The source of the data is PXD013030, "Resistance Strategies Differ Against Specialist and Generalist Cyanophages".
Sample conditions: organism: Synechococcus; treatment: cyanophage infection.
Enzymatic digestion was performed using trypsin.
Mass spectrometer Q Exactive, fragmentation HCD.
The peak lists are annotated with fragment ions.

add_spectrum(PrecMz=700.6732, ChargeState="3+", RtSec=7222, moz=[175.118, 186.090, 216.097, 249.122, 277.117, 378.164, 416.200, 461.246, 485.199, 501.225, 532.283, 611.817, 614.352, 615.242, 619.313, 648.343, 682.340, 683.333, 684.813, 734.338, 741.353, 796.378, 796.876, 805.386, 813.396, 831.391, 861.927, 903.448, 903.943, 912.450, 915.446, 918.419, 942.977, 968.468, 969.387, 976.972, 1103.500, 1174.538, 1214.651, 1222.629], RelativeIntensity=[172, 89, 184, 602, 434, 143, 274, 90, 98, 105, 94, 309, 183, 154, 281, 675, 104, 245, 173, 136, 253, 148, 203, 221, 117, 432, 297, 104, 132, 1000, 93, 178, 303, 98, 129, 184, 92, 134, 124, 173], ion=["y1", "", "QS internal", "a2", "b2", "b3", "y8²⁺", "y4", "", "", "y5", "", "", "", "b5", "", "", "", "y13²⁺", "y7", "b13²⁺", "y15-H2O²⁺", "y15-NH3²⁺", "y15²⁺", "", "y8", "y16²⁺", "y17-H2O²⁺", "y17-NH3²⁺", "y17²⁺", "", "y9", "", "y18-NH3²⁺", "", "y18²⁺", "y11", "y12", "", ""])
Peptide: FETLQLH(+57.02)AGQSPDSATNAR, probability 0.90
Mods: carbamidomethylation on H7
Chemical formula: C88H138N28O32
Monoisotopic mass: 2099.0032 Da
Error: -2.6 ppm
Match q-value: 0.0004
Precursor neutral mass: 2098.998 Da
Residues whose order the peaks leave open: G9-Q10, T16-A18